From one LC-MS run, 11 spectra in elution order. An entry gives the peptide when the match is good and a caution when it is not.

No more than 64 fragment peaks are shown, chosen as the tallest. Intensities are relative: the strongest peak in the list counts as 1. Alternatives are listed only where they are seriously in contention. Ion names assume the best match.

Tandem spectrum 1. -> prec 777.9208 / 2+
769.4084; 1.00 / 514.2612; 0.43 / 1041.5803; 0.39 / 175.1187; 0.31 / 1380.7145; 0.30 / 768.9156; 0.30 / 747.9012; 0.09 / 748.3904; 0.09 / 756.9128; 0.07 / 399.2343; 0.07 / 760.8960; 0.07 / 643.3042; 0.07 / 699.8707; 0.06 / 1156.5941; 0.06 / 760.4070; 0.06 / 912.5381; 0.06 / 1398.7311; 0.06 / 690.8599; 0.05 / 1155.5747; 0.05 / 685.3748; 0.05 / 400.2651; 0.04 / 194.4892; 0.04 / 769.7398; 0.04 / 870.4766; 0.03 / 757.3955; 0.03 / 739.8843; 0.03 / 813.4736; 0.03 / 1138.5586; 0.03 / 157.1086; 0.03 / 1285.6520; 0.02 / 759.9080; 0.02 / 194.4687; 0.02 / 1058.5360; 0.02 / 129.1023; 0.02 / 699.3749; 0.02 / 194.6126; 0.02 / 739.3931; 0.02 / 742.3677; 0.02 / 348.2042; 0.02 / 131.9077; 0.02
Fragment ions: 175.1187: y1, 400.2651: y3, 685.3748: y7, 813.4736: y8, 912.5381: y9, 1041.5803: y10, 1156.5941: y11, 1285.6520: y12, 1398.7311: y13, 699.8707: y13^2, 399.2343: b3, 514.2612: b4, 643.3042: b5, 742.3677: b6, 870.4766: b7, 1155.5747: b11, 1380.7145: b13, 690.8599: b13^2, 157.1086: y1-18, 1138.5586: b11-17, 768.9156: precursor-18^2, 769.4084: precursor-17^2
Sequence: RLEDEVKGGGNPKR - very strong, 99%
Explained intensity: 83%

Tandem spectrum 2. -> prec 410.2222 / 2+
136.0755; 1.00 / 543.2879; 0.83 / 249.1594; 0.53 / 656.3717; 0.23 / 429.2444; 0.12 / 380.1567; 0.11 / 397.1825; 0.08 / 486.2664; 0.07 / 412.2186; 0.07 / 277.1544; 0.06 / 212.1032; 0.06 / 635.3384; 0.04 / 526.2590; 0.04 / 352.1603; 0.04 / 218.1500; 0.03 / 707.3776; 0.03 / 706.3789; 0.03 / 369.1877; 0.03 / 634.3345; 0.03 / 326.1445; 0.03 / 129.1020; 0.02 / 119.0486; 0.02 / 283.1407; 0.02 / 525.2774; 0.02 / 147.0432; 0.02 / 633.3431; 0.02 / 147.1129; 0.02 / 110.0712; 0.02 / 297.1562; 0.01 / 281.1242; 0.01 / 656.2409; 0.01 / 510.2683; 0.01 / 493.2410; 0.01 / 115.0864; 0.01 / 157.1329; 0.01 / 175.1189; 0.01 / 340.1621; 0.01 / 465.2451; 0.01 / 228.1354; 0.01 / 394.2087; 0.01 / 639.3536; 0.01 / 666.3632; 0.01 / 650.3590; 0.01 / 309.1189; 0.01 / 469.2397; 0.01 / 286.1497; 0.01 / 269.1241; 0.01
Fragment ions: 147.1129: y1, 218.1500: y2, 429.2444: y4, 486.2664: y5, 543.2879: y6, 656.3717: y7, 277.1544: b2, 129.1020: y1-18, 412.2186: y4-17, 469.2397: y5-17, 526.2590: y6-17, 249.1594: a2, 212.1032: internal PN, 228.1354: internal LGG, 269.1241: internal GPN, 283.1407: internal PNA, 326.1445: internal GGPN, 340.1621: internal GPNA, 136.0755: imm. Y
Sequence: YLGGPNAK - very strong, 99%
Explained intensity: 83%

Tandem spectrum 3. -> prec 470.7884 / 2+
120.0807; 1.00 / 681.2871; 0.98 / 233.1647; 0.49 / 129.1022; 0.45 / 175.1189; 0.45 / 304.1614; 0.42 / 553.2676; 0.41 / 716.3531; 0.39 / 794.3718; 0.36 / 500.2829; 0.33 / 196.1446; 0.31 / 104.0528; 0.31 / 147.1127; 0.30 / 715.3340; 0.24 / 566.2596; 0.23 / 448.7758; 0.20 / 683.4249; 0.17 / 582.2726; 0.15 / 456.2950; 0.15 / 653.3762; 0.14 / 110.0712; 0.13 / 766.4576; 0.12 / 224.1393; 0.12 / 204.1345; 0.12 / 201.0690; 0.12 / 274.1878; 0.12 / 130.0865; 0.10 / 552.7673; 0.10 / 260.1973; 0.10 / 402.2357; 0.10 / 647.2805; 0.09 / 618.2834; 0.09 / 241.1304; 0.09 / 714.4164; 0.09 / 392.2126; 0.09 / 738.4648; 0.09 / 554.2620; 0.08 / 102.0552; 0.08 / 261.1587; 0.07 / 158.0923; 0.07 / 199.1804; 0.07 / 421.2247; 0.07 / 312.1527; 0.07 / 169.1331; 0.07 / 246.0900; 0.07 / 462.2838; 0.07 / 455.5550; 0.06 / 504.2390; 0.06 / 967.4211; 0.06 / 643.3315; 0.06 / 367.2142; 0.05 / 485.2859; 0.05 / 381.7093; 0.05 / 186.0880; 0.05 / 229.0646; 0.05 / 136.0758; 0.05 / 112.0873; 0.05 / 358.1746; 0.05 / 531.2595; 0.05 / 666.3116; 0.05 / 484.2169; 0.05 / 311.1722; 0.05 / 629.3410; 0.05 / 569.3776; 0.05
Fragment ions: 175.1189: y1, 456.2950: y4, 569.3776: y5, 683.4249: y6, 485.2859: b4, 653.3762: b6, 766.4576: b7, 158.0923: y1-17, 241.1304: b2-17, 738.4648: a7, 462.2838: precursor-17^2, 112.0873: imm. R-17
Sequence: TRNLPALR - strong, 90%
Explained intensity: 14%

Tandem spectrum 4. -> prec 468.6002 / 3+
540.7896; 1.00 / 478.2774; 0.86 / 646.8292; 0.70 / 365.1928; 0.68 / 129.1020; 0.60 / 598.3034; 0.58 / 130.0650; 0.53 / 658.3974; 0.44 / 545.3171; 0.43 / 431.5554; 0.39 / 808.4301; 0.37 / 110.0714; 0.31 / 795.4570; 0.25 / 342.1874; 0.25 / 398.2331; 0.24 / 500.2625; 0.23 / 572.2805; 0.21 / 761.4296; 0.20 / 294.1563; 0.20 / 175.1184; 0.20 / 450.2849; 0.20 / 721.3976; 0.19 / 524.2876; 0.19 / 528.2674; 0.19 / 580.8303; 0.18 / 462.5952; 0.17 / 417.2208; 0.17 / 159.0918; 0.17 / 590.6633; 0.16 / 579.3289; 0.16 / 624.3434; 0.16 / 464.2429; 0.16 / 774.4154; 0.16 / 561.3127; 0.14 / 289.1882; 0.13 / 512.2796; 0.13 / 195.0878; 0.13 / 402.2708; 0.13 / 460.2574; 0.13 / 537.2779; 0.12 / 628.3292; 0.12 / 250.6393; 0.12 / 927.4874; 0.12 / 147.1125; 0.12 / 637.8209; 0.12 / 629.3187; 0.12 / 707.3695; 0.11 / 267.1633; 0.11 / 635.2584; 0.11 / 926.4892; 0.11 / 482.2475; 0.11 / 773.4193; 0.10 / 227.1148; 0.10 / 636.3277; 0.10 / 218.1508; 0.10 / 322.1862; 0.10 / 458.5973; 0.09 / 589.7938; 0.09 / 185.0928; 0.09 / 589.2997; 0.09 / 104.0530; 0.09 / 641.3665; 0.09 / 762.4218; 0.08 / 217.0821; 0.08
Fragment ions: 175.1184: y1, 322.1862: y6^2, 524.2876: y10^2, 580.8303: y11^2, 761.4296: b7, 227.1148: b2-17, 500.2625: b10-17^2, 462.5952: precursor-18^3
Sequence: SRILFSGPSAGRR - weak, 45% / SRLLFSGPSAGRR - weak, 45%
Leucine and isoleucine cannot be told apart here.
Looks chimeric with: RGQWTDQQLAAK [z=3] - 147.1125: y1, 218.1508: y2, 289.1882: y3, 342.1874: b3, 402.2708: y4, 528.2674: b4, 629.3187: b5, 773.4193: y7

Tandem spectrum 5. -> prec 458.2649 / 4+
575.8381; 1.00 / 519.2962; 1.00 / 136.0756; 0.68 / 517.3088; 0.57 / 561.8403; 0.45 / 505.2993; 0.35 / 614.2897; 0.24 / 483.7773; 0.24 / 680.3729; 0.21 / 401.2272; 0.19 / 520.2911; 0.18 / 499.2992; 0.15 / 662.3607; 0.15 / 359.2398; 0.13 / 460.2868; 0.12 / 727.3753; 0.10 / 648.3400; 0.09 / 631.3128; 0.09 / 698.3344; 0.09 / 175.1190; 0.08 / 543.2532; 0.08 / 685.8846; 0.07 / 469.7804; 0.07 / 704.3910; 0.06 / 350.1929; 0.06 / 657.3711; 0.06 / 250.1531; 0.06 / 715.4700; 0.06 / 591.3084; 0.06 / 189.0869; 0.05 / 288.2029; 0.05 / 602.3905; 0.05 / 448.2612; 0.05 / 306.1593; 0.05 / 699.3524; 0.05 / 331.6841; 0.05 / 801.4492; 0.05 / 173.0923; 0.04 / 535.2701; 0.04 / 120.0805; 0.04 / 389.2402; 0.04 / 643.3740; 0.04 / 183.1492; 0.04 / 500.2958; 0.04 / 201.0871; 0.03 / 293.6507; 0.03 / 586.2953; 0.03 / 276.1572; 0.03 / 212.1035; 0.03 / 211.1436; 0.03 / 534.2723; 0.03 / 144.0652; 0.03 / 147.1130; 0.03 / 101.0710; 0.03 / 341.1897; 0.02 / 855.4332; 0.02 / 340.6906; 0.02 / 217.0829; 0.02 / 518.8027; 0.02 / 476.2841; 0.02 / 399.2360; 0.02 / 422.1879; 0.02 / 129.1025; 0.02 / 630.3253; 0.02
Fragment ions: 175.1190: y1, 288.2029: y2, 359.2398: y3, 460.2868: y4, 517.3088: y5, 680.3729: y6, 340.6906: y6^2, 399.2360: b3, 448.2612: b8^2, 483.7773: b9^2, 519.2962: b10^2, 575.8381: b11^2, 657.3711: b12^2, 685.8846: b13^2, 499.2992: y5-18, 250.1531: y5-18^2, 662.3607: y6-18, 331.6841: y6-18^2, 173.0923: internal TA, 201.0871: internal EA, 136.0756: imm. Y
Sequence: RIEARPTAAALYGTALR - very strong, 99%
Explained intensity: 61%
Looks chimeric with: AGREEALQMLEK [z=3] - 147.1130: y1, 276.1572: y2, 389.2402: y3, 543.2532: b5, 614.2897: b6, 648.3400: y5, 727.3753: b7, 855.4332: b8

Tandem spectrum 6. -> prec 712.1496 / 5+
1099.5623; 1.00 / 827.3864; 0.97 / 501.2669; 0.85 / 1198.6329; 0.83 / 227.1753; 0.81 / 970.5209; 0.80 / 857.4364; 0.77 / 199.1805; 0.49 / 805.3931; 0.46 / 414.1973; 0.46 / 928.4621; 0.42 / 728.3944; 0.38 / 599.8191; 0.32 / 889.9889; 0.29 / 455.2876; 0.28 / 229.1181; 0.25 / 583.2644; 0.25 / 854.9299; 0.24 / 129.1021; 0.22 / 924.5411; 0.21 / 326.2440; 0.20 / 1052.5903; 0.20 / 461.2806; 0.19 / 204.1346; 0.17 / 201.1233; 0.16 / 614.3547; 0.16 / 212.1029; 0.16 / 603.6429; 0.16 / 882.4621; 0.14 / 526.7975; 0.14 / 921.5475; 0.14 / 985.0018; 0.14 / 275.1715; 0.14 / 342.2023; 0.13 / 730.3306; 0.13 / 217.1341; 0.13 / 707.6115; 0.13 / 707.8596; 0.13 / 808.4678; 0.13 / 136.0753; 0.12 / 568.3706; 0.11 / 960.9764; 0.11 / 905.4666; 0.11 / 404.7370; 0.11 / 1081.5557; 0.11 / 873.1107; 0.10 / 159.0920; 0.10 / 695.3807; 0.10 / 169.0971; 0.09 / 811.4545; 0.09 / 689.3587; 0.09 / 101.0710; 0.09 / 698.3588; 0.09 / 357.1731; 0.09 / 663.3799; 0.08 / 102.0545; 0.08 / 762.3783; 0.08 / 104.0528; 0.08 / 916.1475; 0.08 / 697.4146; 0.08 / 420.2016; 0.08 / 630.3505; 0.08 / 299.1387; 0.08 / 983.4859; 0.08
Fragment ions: 420.2016: y4, 583.2644: y5, 730.3306: y6, 827.3864: y7, 414.1973: y7^2, 983.4859: y9, 695.3807: b6, 808.4678: b7, 404.7370: b7^2, 921.5475: b8, 461.2806: b8^2, 1052.5903: b9, 526.7975: b9^2, 212.1029: internal PGG, 101.0710: imm. Q, 102.0545: imm. E, 104.0528: imm. M, 136.0753: imm. Y, 159.0920: imm. W
Sequence: KSQHTLIIMPTWNDEKNGPDNPGGVPFYGMGR - strong, 90%
Explained intensity: 23%
Looks chimeric with: LLVELENLPEAGK [z=2] - 204.1346: y2, 227.1753: b2, 275.1715: y3, 326.2440: b3, 455.2876: b4, 501.2669: y5, 568.3706: b5, 697.4146: b6, 728.3944: y7, 811.4545: b7, 857.4364: y8, 924.5411: b8, 970.5209: y9, 1099.5623: y10, 1198.6329: y11

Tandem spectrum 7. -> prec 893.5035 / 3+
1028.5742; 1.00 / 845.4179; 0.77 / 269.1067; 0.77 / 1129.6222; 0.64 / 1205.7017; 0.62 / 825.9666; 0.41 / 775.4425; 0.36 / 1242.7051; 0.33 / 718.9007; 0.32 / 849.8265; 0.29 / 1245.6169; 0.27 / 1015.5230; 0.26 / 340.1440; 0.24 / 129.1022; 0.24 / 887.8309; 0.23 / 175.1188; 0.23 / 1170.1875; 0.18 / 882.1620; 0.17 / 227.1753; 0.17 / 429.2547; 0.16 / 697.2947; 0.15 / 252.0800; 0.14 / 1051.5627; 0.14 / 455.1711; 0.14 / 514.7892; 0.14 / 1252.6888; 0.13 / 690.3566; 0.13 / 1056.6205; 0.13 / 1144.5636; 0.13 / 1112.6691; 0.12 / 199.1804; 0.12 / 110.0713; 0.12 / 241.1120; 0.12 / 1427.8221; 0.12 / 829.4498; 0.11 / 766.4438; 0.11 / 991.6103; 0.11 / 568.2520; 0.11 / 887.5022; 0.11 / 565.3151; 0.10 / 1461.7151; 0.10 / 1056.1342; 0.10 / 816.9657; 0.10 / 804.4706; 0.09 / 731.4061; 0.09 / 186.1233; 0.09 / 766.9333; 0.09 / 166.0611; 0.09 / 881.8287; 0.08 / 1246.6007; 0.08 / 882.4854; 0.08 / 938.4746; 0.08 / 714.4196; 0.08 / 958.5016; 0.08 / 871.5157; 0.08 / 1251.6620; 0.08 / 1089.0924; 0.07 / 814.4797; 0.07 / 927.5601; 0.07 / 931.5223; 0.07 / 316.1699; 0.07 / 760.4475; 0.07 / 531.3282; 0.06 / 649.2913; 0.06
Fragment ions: 175.1188: y1, 531.3282: y4, 731.4061: y6, 931.5223: y8, 1028.5742: y9, 514.7892: y9^2, 1129.6222: y10, 565.3151: y10^2, 1242.7051: y11, 1427.8221: y13, 714.4196: y13^2, 814.4797: y15^2, 927.5601: y17^2, 991.6103: y18^2, 1056.1342: y19^2, 1112.6691: y20^2, 1170.1875: y21^2, 1205.7017: y22^2, 849.8265: y23^3, 269.1067: b2, 340.1440: b3, 455.1711: b4, 568.2520: b5, 697.2947: b6, 938.4746: b8, 1051.5627: b9, 718.9007: b13^2, 775.4425: b14^2, 825.9666: b15^2, 1252.6888: b23^2, 766.4438: b14-18^2, 766.9333: b14-17^2, 816.9657: b15-18^2, 241.1120: a2, 887.5022: precursor-18^3, 887.8309: precursor-17^3, 186.1233: internal GK, 199.1804: internal LL-28, 227.1753: internal LL, 110.0713: imm. H
Sequence: MHADLEKLLSLGKITPSLAEKLDR - very strong, 99%
Explained intensity: 71%

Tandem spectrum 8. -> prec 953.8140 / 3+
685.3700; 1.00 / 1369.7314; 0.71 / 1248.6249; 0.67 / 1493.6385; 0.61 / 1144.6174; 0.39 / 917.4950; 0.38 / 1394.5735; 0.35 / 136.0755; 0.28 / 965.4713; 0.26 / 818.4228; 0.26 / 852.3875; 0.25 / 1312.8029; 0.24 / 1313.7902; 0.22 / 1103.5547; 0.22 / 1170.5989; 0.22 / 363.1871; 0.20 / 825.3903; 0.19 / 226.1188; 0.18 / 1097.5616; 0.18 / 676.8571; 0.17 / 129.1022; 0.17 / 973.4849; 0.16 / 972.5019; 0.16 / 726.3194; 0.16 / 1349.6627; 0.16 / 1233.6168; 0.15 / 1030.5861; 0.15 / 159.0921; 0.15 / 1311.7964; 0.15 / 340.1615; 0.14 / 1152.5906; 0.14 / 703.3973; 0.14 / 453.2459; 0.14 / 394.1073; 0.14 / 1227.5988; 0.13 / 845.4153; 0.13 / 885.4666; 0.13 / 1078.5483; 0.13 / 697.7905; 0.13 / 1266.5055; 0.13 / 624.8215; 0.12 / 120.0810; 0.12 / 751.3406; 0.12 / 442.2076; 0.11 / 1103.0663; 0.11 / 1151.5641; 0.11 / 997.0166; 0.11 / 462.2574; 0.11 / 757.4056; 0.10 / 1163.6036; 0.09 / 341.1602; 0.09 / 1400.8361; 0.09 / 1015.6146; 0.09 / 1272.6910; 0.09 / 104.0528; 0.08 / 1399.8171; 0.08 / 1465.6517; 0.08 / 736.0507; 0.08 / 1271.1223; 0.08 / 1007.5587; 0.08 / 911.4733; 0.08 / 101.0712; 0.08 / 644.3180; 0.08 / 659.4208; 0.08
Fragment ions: 751.3406: y7, 852.3875: y8, 965.4713: y9, 1151.5641: y11, 1248.6249: y12, 624.8215: y12^2, 1349.6627: y13, 845.4153: y16^2, 644.3180: b5, 757.4056: b6, 885.4666: b7, 972.5019: b8, 1170.5989: b10, 1152.5906: b10-18, 341.1602: internal PGW, 442.2076: internal TPGW, 101.0712: imm. Q, 104.0528: imm. M, 136.0755: imm. Y, 159.0921: imm. W
Sequence: MVLHYLQSPTPGWTPSVLTCSSLEGR - strong, 90%
Explained intensity: 28%
Looks chimeric with: ASYSMEPSHFEQVPQNLVDQIVSEK [z=3] - 363.1871: y3, 462.2574: y4, 703.3973: y6, 818.4228: y7, 917.4950: y8, 1144.6174: y10, 1266.5055: b11, 1369.7314: y12, 1394.5735: b12, 1493.6385: b13

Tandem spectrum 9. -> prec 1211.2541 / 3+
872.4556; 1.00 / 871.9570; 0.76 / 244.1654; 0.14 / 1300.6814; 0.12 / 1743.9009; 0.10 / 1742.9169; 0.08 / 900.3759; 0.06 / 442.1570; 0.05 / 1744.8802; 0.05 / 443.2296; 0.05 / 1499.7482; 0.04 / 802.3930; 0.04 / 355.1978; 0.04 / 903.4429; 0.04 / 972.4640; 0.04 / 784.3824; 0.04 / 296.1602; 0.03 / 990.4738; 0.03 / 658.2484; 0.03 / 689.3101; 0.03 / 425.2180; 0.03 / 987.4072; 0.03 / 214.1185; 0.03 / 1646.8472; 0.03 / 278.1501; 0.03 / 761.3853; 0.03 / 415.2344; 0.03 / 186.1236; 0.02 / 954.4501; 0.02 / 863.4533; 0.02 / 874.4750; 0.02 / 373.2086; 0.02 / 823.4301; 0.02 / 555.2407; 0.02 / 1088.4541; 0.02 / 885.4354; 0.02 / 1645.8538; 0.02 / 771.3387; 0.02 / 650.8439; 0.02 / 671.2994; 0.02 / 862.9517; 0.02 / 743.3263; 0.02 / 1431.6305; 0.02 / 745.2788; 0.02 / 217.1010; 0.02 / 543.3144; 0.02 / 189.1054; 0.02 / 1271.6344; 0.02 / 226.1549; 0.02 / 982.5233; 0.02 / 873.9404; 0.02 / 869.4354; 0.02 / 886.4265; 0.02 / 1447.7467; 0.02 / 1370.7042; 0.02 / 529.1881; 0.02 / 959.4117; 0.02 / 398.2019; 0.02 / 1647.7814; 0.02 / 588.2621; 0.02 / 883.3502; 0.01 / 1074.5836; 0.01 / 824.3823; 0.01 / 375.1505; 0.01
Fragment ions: 244.1654: y2, 373.2086: y3, 543.3144: y5, 761.3853: y7, 874.4750: y8, 1074.5836: y10, 1300.6814: y12, 650.8439: y12^2, 1447.7467: y13, 1645.8538: y15, 823.4301: y15^2, 1742.9169: y16, 871.9570: y16^2, 214.1185: b2, 588.2621: b6, 689.3101: b7, 802.3930: b8, 903.4429: b9, 990.4738: b10, 1431.6305: b14, 226.1549: y2-18, 355.1978: y3-18, 862.9517: y16-18^2, 398.2019: b4-18, 671.2994: b7-18, 784.3824: b8-18, 885.4354: b9-18, 972.4640: b10-18, 186.1236: a2, 189.1054: internal IC-28, 217.1010: internal IC, 278.1501: internal PPT-18, 296.1602: internal PPT, 375.1505: internal TTGD, 442.1570: internal PDND, 443.2296: internal PPTF, 555.2407: internal PDNDI, 658.2484: internal PDNDIC, 863.4533: y16-18^2 13C, 872.4556: y16^2 13C, 1646.8472: y15 13C
Sequence: NVTTGDTITSPDNDICLEPPTFPETVISMAVEPK - very strong, 99%
Explained intensity: 83%

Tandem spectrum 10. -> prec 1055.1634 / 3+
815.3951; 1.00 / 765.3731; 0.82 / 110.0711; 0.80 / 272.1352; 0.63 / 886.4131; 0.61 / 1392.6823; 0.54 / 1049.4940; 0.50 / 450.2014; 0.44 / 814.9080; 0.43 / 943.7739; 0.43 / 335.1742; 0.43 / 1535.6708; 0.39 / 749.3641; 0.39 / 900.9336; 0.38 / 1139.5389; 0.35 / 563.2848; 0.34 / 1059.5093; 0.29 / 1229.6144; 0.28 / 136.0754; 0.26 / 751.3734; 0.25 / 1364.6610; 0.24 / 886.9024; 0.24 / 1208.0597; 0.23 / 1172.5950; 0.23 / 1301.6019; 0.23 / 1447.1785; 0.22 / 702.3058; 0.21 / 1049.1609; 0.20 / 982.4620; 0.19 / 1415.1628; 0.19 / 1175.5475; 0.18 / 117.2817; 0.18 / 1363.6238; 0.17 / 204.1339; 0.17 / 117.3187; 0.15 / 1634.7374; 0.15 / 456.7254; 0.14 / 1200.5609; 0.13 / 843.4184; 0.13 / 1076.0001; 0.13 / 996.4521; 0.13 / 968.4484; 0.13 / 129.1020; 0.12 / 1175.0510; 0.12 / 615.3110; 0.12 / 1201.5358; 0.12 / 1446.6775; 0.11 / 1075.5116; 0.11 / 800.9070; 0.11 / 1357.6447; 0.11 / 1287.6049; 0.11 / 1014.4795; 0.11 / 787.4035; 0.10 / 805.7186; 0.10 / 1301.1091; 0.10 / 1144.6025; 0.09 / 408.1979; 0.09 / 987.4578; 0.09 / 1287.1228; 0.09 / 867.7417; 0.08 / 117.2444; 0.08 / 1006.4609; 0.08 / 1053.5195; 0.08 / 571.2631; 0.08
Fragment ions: 204.1339: y2, 335.1742: y3, 450.2014: y4, 563.2848: y5, 749.3641: y6, 1014.4795: y8, 1200.5609: y9, 1363.6238: y10, 1535.6708: y12, 1634.7374: y13, 996.4521: y16^2, 1175.0510: y19^2, 1446.6775: y24^2, 272.1352: b2, 571.2631: b5, 702.3058: b6, 815.3951: b7, 408.1979: b7^2, 456.7254: b8^2, 1059.5093: b9, 1172.5950: b10, 1229.6144: b11, 615.3110: b11^2, 1392.6823: b12, 765.3731: b13^2, 814.9080: b14^2, 843.4184: b15^2, 900.9336: b16^2, 982.4620: b17^2, 1075.5116: b18^2, 1139.5389: b19^2, 1208.0597: b20^2, 1301.1091: b21^2, 1357.6447: b22^2, 1415.1628: b23^2, 129.1020: y1-18, 1144.6025: a10, 1049.1609: precursor-18^3, 1049.4940: precursor-17^3, 110.0711: imm. H, 136.0754: imm. Y, 1175.5475: y19^2 13C, 1301.6019: b21^2 13C, 1447.1785: y24^2 13C
Sequence: RDPMAMLPFIGYHVGDYWQHWLDMGK - very strong, 99%
Explained intensity: 78%

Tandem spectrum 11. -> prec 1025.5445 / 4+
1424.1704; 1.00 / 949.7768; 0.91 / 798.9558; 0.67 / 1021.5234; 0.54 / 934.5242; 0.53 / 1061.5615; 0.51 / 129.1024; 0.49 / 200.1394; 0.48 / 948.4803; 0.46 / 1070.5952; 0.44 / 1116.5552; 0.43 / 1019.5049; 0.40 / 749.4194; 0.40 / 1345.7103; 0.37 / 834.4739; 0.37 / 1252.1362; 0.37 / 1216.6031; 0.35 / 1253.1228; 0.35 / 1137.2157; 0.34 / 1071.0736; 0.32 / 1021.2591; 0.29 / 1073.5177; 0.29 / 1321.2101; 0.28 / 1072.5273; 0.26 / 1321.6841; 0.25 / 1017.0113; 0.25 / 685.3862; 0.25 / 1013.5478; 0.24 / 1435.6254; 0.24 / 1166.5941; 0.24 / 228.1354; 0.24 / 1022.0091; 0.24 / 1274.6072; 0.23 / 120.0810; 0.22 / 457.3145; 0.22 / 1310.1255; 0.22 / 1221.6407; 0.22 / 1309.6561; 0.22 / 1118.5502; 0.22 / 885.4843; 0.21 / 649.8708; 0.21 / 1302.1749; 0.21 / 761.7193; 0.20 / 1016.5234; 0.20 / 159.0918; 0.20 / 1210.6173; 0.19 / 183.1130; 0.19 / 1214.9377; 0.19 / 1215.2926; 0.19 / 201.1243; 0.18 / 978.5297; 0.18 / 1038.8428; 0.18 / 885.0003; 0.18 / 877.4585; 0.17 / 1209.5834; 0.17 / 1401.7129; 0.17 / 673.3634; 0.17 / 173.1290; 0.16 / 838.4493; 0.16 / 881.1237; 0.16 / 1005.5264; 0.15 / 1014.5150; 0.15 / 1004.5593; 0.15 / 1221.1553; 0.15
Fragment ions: 877.4585: y8, 948.4803: y9, 1061.5615: y10, 1345.7103: y13, 673.3634: y13^2, 1116.5552: y21^2, 1216.6031: y23^2, 1252.1362: y24^2, 1214.9377: y35^3, 457.3145: b4, 649.8708: b12^2, 685.3862: b13^2, 749.4194: b14^2, 798.9558: b15^2, 834.4739: b16^2, 885.0003: b17^2, 934.5242: b18^2, 1013.5478: b20^2, 1070.5952: b21^2, 1221.1553: b23^2, 881.1237: b25^3, 129.1024: y1-18, 1004.5593: b20-18^2, 159.0918: imm. W
Sequence: KISKPVDSSKEVAQVATVSANWDAEIGNIIAEAMDKVGK - strong, 90%
Explained intensity: 41%

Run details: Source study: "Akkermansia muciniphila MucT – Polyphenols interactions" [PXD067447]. Organism of origin: Akkermansia muciniphila ATCC BAA-835. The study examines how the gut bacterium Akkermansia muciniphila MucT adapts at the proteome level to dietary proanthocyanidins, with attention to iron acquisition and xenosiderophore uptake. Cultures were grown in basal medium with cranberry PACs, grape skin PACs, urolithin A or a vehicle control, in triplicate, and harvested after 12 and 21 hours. Conditions of this sample: strain: MucT (ATCC BAA-835); material: cells; medium: basal medium; treatment: vehicle control; time: 12 h. Cleavage enzyme: trypsin. Instrument = Orbitrap Exploris 480; fragmentation = HCD.